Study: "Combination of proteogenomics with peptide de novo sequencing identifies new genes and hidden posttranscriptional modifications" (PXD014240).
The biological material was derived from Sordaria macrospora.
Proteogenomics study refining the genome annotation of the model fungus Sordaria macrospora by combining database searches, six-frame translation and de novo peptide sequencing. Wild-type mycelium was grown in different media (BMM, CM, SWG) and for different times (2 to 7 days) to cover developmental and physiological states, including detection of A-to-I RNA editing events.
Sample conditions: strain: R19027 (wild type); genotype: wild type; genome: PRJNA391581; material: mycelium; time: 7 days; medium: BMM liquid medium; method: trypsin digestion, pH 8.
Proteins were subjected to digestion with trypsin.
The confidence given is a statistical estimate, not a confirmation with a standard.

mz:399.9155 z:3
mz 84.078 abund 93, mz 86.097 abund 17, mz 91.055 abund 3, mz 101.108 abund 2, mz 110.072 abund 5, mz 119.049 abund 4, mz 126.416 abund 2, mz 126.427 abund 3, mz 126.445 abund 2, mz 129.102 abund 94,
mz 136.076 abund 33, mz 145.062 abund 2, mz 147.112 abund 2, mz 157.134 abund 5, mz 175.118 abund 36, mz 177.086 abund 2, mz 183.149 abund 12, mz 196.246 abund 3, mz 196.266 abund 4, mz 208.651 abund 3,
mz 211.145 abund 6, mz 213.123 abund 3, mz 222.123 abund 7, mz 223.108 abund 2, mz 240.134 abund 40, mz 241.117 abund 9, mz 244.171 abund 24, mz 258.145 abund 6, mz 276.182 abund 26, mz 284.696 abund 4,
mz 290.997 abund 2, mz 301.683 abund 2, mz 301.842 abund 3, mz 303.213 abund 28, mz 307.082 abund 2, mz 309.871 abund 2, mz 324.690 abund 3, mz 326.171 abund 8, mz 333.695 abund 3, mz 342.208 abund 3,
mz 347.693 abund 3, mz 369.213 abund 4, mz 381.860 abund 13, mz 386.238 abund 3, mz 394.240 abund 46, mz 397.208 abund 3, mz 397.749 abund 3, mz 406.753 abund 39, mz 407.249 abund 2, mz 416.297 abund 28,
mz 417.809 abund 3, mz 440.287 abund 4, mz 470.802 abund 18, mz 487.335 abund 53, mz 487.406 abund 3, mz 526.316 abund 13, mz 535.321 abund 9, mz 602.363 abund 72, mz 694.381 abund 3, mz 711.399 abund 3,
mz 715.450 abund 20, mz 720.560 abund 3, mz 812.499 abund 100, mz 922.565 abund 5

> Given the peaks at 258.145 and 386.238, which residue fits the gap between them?
The separation is 128.093, consistent with lysine (K) at residue mass 128.095.

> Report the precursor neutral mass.
1196.725 Da = 3 × (m/z − 1.00728).

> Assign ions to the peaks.
812.50 → y7
602.36 → y5
487.34 → y4
394.24 → precursor-NH3(3+)
240.13 → b2-H2O
406.75 → y7(2+)
175.12 → y1
416.30 → y3
303.21 → y2
244.17 → y4(2+)
715.45 → y6
470.80 → y8(2+)
86.10 → imm L/I
526.32 → y9-H2O(2+)
183.15 → internal PL-CO
241.12 → b2-NH3
535.32 → y9(2+)
326.17 → internal PLD
211.15 → internal PL
258.15 → b2
369.21 → b3-NH3
208.65 → y3(2+)
347.69 → b6-NH3(2+)
386.24 → b3
397.21 → internal PLDA
711.40 → b6
397.75 → y7-H2O(2+)
694.38 → b6-NH3
301.68 → y5(2+)
101.11 → a1

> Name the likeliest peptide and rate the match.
{"KEKPLDALKR": "99%"}

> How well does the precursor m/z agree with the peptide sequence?
From the calculated m/z, 399.9153, an error of +0.5 ppm follows.

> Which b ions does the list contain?
b2, b3 and b6.

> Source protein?
Dehydrogenase FUB6 (SMACR_05844, A0A8S8ZIN7), residues 215 to 224.

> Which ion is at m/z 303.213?
The annotation at m/z 303.213 is y2, which stands for the last 2 residues (KR), charge 1+.